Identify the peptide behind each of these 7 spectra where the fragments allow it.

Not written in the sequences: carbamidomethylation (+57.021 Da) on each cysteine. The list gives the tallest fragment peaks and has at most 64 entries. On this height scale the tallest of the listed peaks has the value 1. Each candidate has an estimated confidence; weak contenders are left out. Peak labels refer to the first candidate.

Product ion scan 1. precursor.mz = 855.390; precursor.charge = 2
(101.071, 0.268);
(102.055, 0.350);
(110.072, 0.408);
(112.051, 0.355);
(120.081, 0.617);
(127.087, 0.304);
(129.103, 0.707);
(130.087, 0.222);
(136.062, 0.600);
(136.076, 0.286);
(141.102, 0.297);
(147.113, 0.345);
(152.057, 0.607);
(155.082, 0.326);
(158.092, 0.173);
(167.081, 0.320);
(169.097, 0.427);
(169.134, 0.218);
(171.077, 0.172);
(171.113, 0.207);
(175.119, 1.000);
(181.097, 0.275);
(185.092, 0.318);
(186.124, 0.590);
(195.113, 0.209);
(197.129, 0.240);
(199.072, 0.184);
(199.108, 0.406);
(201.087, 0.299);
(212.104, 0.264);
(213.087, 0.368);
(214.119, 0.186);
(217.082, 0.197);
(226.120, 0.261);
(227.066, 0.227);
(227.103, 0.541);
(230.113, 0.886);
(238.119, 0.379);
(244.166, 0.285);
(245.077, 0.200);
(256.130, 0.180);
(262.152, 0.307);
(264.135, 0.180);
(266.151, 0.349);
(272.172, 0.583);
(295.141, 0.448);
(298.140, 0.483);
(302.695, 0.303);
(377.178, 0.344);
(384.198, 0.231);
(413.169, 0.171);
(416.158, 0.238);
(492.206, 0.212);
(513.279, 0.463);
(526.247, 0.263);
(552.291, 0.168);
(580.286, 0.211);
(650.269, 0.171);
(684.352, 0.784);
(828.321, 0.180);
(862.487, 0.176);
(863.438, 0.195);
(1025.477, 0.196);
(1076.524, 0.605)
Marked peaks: {"y1": 175.119, "y3": 377.178, "y4": 492.206, "y10": 1076.524, "y1-NH3": 158.092, "y11-H3PO4 2+": 580.286, "a1": 101.071}
Best match: QLGPGT[Phospho]PSSSLIDSDR, probability 0.90

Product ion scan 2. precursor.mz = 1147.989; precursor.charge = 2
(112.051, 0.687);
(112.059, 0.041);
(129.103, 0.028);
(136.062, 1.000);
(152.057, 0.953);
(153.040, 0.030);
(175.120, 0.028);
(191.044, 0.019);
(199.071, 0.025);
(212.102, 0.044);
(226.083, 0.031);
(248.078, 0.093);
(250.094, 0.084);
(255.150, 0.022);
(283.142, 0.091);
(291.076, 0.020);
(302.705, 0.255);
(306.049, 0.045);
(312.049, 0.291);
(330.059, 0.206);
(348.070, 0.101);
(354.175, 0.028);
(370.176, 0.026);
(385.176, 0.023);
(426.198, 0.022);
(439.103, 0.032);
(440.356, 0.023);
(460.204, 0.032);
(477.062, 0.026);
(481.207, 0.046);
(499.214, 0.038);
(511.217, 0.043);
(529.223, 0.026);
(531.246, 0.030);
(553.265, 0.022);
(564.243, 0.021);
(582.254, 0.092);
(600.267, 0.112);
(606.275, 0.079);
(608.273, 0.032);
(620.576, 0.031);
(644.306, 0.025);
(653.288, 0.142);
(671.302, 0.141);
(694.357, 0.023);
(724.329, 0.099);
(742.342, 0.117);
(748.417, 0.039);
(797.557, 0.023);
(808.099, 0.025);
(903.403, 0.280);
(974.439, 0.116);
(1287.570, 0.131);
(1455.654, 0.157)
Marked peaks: {"y5": 606.275, "y8": 903.403, "y9": 974.439, "y12": 1287.570, "y14": 1455.654, "y1-H2O": 129.103, "y4-H2O": 460.204, "b3-H2O": 212.102, "b4-H2O": 283.142, "b6-H2O": 499.214, "b7-H3PO4": 600.267, "b8-H3PO4": 671.302, "b9-H3PO4": 742.342, "internal PAEQ": 426.198}
Best match: AASASET[Phospho]AAPAPSEAPAEQESDK, probability 0.45 or AAS[Phospho]ASETAAPAPSEAPAEQESDK, probability 0.25 or AASAS[Phospho]ETAAPAPSEAPAEQESDK, probability 0.20

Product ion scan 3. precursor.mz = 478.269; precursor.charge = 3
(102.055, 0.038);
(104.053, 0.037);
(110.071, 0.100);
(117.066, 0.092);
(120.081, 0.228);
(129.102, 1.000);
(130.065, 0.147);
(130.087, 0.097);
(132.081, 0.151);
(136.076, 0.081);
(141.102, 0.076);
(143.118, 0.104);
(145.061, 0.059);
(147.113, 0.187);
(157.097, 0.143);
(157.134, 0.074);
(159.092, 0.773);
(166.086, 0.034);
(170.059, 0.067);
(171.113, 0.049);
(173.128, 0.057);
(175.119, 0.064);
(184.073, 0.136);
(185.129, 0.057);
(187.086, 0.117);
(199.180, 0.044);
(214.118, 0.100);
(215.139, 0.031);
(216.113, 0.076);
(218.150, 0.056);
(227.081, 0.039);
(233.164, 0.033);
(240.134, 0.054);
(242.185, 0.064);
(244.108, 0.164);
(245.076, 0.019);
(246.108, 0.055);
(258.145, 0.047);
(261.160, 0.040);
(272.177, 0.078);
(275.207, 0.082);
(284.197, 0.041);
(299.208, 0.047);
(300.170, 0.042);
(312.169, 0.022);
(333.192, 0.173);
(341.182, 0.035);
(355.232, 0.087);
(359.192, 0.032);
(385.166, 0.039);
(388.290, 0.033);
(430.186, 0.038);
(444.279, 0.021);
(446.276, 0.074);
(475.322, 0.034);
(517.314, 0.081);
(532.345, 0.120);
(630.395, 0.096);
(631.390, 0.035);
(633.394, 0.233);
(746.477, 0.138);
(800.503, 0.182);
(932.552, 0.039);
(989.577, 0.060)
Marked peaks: {"y1": 147.113, "y2": 275.207, "y3": 388.290, "y4": 475.322, "y5": 532.345, "y6": 633.394, "y7": 746.477, "y8": 932.552, "y9": 989.577, "b2": 145.061, "b3": 258.145, "y1-H2O": 129.102, "y1-NH3": 130.087, "b3-H2O": 240.134, "a2": 117.066, "internal TGS": 246.108, "internal LTGS": 359.192, "internal WGW": 430.186, "W immonium": 159.092}
Best match: SGLWGWLTGSLKK, probability 0.99

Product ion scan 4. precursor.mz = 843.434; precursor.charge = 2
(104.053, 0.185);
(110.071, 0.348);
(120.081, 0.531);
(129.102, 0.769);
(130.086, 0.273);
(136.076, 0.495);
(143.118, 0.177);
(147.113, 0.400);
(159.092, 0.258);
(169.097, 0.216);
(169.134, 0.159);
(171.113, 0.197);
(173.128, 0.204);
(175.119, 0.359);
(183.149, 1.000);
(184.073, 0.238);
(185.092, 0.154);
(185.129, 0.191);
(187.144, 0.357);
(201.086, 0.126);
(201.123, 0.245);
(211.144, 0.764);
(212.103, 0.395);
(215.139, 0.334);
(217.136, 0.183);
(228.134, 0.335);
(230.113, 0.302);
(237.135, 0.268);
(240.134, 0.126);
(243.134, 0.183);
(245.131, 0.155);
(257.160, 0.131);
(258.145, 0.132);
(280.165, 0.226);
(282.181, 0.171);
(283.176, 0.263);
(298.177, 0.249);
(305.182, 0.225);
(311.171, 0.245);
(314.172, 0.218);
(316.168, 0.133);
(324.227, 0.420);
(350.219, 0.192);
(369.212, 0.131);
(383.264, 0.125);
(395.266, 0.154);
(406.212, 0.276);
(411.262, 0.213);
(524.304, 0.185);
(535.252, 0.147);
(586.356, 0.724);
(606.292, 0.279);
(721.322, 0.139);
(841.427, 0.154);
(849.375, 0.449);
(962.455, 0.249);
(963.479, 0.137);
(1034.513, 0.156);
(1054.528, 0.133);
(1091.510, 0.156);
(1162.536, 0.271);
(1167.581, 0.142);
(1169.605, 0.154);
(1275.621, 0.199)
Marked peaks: {"y1": 147.113, "y3": 406.212, "y4": 535.252, "y5": 606.292, "y6": 721.322, "y8": 849.375, "y9": 962.455, "y10": 1091.510, "y11": 1162.536, "y12": 1275.621, "b2": 201.123, "b3": 298.177, "b4": 411.262, "y1-H2O": 129.102, "y1-NH3": 130.086, "y2-H2O": 257.160, "y2-NH3": 258.145, "b3-H2O": 280.165, "a2": 173.128, "a4": 383.264, "internal LAE": 314.172, "internal PIL": 324.227, "internal PILA": 395.266, "internal PILAE": 524.304, "M immonium": 104.053}
Best match: ISPILAEIGADAEMQK, probability 0.90

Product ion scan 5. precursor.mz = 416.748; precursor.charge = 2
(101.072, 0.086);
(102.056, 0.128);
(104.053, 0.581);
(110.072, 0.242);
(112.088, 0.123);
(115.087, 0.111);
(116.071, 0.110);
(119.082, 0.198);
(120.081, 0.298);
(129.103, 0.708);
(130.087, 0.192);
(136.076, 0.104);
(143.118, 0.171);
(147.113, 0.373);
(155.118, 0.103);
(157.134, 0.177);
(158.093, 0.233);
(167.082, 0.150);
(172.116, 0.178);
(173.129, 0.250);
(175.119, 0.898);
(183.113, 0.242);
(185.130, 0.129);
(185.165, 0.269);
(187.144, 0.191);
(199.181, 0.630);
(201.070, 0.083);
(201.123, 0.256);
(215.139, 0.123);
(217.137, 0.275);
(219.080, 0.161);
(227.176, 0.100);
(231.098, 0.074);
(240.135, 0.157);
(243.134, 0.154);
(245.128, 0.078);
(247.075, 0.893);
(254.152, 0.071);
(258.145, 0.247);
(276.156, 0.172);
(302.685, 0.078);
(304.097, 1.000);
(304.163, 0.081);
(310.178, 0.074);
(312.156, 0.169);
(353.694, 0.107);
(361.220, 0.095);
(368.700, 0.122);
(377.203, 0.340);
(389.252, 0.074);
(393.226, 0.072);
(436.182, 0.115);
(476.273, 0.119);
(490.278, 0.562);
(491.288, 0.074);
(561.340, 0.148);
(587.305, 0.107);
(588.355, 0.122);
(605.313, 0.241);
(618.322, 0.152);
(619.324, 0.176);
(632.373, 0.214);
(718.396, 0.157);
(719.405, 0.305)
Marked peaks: {"y1": 175.119, "y3": 361.220, "y5": 561.340, "y6": 632.373, "y7": 719.405, "b2": 201.123, "y1-NH3": 158.093, "y2-NH3": 245.128, "b2-H2O": 183.113, "b3-H2O": 254.152, "a2": 173.129, "R-NH3 immonium": 112.088}
Best match: LSASLVSR, probability 0.90
Likely interfering peptide: LLEVTEK (2+), giving y1 147.113, b2 227.176, y2 276.156, y3 377.203, y4 476.273, y5 605.313, y6 718.396

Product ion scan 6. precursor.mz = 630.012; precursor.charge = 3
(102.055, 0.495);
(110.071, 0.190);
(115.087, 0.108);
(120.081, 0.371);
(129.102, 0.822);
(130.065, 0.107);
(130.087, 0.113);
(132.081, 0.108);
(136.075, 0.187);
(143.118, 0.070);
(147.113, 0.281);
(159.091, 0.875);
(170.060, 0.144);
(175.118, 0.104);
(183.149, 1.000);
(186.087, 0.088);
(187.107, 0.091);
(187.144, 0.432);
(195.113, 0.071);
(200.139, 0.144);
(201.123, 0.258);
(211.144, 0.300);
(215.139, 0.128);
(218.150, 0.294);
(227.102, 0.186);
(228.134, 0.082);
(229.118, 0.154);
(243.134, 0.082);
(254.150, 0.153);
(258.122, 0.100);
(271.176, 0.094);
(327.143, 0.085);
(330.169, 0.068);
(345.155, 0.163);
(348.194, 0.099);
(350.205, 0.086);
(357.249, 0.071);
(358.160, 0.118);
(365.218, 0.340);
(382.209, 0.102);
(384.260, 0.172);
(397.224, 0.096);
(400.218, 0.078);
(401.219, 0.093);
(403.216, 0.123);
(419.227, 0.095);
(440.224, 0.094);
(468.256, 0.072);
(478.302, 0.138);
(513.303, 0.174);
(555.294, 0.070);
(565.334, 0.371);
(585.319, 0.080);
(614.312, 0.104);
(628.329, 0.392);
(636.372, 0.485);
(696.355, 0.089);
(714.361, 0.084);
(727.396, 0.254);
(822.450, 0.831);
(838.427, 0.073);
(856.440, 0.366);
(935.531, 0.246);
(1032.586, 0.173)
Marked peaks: {"y1": 147.113, "y2": 218.150, "y3": 365.218, "y4": 478.302, "y5": 565.334, "y6": 636.372, "y7": 822.450, "y8": 935.531, "y9": 1032.586, "b3": 271.176, "b4": 384.260, "b5": 513.303, "b6": 628.329, "b7": 727.396, "b8": 856.440, "y1-H2O": 129.102, "y1-NH3": 130.087, "y2-H2O": 200.139, "y2-NH3": 201.123, "y3-NH3": 348.194, "y7-NH3 2+": 403.216, "b3-NH3": 254.150, "b8-H2O": 838.427, "a2": 115.087, "internal PI-CO": 183.149, "internal PI": 211.144, "internal IE-CO": 215.139, "internal EP": 227.102, "internal VE": 229.118, "internal IE": 243.134, "internal WA": 258.122, "internal WAS-H2O": 327.143, "internal WAS": 345.155, "internal IED": 358.160, "internal PIW": 397.224, "internal ASLF": 419.227, "internal PIWAS": 555.294, "E immonium": 102.055, "F immonium": 120.081, "W immonium": 159.091}
Best match: AAKIEDVEPIWASLFAK, probability 0.99

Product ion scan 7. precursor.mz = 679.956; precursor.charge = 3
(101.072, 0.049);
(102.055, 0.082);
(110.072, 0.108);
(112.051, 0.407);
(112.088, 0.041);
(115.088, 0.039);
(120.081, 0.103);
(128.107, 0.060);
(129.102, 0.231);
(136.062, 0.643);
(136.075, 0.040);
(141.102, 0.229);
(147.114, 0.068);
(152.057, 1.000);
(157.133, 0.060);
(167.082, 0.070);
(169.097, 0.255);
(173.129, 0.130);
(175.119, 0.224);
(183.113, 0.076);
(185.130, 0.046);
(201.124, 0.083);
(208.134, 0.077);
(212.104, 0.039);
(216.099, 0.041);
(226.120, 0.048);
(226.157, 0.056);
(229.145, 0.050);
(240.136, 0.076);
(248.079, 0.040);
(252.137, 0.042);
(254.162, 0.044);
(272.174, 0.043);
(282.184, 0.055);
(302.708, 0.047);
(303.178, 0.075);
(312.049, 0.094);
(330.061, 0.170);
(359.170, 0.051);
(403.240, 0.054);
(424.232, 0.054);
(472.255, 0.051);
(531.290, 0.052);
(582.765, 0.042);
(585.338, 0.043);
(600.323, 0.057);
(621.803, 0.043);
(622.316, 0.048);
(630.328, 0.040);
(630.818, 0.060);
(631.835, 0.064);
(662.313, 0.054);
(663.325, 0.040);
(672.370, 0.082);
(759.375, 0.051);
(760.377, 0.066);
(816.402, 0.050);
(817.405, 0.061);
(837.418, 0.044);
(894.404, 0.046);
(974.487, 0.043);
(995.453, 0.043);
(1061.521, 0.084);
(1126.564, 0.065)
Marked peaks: {"y1": 175.119, "y2": 303.178, "y5": 662.313, "b2": 169.097, "b3": 240.136, "y7-H3PO4": 894.404, "y8-H3PO4": 995.453, "b7-H3PO4": 622.316, "b9-H3PO4 2+": 424.232, "a2": 141.102, "Q immonium": 101.072, "E immonium": 102.055, "R-NH3 immonium": 112.088, "Y immonium": 136.075}
Best match: APALAES[Phospho]PKTS[Phospho]YTEEQR, probability 0.80 or APALAES[Phospho]PKT[Phospho]SYTEEQR, probability 0.10

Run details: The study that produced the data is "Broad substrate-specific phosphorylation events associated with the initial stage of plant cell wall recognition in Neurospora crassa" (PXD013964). The sample was sourced from Neurospora crassa. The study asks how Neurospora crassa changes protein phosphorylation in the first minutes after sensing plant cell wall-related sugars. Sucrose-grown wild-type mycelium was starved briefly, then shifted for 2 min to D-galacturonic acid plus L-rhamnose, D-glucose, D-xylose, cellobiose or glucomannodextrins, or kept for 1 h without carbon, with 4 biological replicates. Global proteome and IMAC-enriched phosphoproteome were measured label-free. The sample was digested using trypsin. Measured on Q Exactive.